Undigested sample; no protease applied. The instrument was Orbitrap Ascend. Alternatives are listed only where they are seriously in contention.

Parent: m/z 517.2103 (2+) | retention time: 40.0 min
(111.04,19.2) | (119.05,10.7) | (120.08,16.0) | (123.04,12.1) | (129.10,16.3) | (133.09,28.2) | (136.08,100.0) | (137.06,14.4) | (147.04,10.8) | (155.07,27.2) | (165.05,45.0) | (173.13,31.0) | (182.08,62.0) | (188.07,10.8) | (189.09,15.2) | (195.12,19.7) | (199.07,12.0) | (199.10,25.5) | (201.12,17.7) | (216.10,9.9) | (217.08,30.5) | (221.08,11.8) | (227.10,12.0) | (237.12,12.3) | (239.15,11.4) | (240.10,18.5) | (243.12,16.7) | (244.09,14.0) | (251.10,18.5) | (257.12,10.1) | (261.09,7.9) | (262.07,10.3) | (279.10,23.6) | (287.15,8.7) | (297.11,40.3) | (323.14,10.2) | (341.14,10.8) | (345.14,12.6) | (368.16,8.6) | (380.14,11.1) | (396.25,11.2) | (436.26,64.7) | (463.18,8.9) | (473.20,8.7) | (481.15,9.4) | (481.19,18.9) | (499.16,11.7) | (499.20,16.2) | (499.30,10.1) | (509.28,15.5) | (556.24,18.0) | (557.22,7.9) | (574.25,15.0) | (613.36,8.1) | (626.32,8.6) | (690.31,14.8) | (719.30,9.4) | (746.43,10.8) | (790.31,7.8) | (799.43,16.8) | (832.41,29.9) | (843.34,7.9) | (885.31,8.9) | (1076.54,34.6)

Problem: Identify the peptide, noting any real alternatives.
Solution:
1. SEQQTYDY, very high, 99%

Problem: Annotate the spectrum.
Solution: imm. Y = 136.08, y(1) = 182.08, a(2) = 189.09, b(2)-H2O = 199.07, b(2) = 217.08, y(2)-H2O = 279.10, y(2) = 297.11, b(3) = 345.14, TYD internal = 380.14, b(4) = 473.20, b(5)-H2O = 556.24, b(5)-NH3 = 557.22, b(5) = 574.25, b(6)-H2O = 719.30

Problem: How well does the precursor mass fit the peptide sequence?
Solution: Compared with the calculated m/z (517.2091), the error amounts to +2.3 ppm.

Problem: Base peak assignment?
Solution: m/z 136.08 is imm. Y: the immonium ion of tyrosine.

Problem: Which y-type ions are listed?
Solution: y1 and y2.

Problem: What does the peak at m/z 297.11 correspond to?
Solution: The signal at m/z 297.11 is annotated y(2): the last 2 residues (DY), charge 1+.